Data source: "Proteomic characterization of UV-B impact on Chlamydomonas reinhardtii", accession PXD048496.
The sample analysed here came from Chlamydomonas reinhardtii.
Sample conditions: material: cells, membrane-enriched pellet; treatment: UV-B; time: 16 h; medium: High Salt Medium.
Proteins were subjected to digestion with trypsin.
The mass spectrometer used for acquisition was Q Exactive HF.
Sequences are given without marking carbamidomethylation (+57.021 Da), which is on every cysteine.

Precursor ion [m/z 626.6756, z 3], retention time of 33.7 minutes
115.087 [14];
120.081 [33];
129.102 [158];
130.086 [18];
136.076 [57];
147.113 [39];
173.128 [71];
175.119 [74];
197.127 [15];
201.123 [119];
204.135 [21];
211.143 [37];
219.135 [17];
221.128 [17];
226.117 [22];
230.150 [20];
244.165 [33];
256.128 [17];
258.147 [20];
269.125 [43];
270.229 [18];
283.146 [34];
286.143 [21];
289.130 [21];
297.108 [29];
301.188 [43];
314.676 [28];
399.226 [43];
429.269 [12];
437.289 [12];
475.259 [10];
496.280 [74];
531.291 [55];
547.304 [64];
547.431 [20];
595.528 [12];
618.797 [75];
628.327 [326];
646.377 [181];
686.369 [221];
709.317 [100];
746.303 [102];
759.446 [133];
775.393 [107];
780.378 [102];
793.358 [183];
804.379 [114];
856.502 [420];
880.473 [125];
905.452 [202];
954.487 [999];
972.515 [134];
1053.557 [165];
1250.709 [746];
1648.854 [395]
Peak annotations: 129.10 -> y1-H2O, 130.09 -> y1-NH3, 136.08 -> immonium Y, 147.11 -> y1, 230.15 -> b2, 496.28 -> b6-H2O, 547.30 -> y5, 646.38 -> y6, 759.45 -> y7, 856.50 -> y8, 880.47 -> y17-NH3²⁺, 1648.85 -> y16
Top hit: TKGGLGGCKYPLVADLTK - 90%
Mods: only the fixed ones | Molecular formula: C83H140N22O25S | Monoisotopic mass: 1877.0081 Da | Explained intensity: 27% | Source protein: Peroxiredoxin (CHLRE_02g114600v5, A8I2V3) | Protein positions: 89-106 | Protein's organism: Chlamydomonas reinhardtii | Stretches of unproven order: T1-K2, G3-Y10, A14-T17